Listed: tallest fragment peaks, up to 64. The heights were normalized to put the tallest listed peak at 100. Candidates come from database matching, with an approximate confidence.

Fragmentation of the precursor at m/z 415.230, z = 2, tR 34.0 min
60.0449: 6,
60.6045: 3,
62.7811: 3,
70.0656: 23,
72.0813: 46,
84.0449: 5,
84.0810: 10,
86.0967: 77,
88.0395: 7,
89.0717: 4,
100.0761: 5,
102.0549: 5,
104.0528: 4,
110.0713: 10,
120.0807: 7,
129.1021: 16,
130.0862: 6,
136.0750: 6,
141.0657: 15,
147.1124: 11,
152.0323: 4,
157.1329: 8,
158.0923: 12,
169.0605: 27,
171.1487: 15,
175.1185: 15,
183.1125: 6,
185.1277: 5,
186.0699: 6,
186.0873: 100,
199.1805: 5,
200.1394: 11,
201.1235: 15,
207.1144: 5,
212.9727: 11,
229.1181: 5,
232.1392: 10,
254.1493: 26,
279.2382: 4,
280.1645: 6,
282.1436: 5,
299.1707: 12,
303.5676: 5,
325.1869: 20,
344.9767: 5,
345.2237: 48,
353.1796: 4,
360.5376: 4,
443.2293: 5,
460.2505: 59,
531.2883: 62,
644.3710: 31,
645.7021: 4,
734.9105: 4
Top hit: ANLADLGR
Match confidence: 99%
Molecular formula: C34H60N12O12
Calculated mass: 828.4454 Da
Backbone bonds with an ion: 6 of 7
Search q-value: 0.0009
Protein: Elongation factor Ts, mitochondrial (TSFM, P43896)
Position in protein: 260-267
Protein's organism: Bos taurus
Measured neutral mass: 828.445 Da
Residues the ladder does not order: A1-N2
Peak identities:
imm L/I	86.0967
imm D	88.0395
internal-LA-CO	157.1329
a2	158.0923
b2-NH3	169.0605
y1	175.1185
internal-LA	185.1277
b2	186.0873
internal-DL-CO	201.1235
internal-DL	229.1181
y2	232.1392
b3-NH3	282.1436
b3	299.1707
y3	345.2237
b4-NH3	353.1796
y4	460.2505
y5	531.2883
y6	644.3710

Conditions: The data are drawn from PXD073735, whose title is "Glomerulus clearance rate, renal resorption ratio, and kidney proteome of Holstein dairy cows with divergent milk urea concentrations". Organism: Bos taurus. Sample conditions: strain: German Holstein; material: kidney cortex and medulla; medium: total mixed ration, 15% crude protein. The proteins underwent trypsin digestion. Recorded on Q Exactive HF.